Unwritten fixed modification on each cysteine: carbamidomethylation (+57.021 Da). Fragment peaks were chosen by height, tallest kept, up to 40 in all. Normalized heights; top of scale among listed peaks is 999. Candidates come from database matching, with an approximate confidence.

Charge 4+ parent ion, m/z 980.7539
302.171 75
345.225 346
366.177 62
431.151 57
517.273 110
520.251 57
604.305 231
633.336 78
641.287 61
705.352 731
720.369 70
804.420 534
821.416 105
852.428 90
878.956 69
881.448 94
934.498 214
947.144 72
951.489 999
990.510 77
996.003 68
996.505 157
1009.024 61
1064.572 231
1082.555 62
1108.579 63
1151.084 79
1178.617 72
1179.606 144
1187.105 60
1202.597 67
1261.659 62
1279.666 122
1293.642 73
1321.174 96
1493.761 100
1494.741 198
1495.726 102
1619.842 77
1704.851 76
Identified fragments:
  302.171 b3
  345.225 y3
  366.177 internal-HDL
  431.151 internal-SNND
  517.273 y5
  520.251 internal-PAVHD
  604.305 y6
  633.336 internal-PAVHDL
  641.287 internal-PISNND
  705.352 y7
  804.420 y8
  821.416 b8
  878.956 b17 2+
  934.498 b9
  951.489 y9
  990.510 b28 3+
  996.003 b19 2+
  996.505 b19 2+ isotope
  1009.024 y19 2+
  1064.572 y10
  1082.555 y20 2+
  1108.579 b21 2+
  1151.084 y21 2+
  1178.617 b11
  1179.606 y11
  1261.659 b12-H2O
  1279.666 b12
  1293.642 y12
  1321.174 y25 2+
  1493.761 y28 2+
  1619.842 b16
  1704.851 y16
Sequence: TLSPAVHDLPFTPTAAHFSPKPISNNDIFVTSGDGLR - confident, 99%
Mods: none
Molecular formula: C177H271N47O54
Mass error: -1.0 ppm
Matched intensity: 88%
Bond coverage: 19 of 36
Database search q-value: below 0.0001
Protein match: Protein TRANSPARENT TESTA GLABRA (EHI_105120, C4M117)
Order not shown by the fragments: T1-S3, P4-D8, P10-F11, P13-A16, P20-K21, P22-N25, G33-D34, G35-R37

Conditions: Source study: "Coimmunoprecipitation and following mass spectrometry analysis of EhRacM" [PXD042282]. Species sampled: Entamoeba histolytica HM-1:IMSS. Conditions of this sample: strain: HM-1:IMSS; material: trophozoites; genotype: empty vector (pEhEx-HA mock); treatment: DSP crosslinking; medium: BIS medium; extract: anti-HA co-immunoprecipitation eluate. The peptides result from digestion with trypsin. Recorded on Orbitrap Fusion Lumos.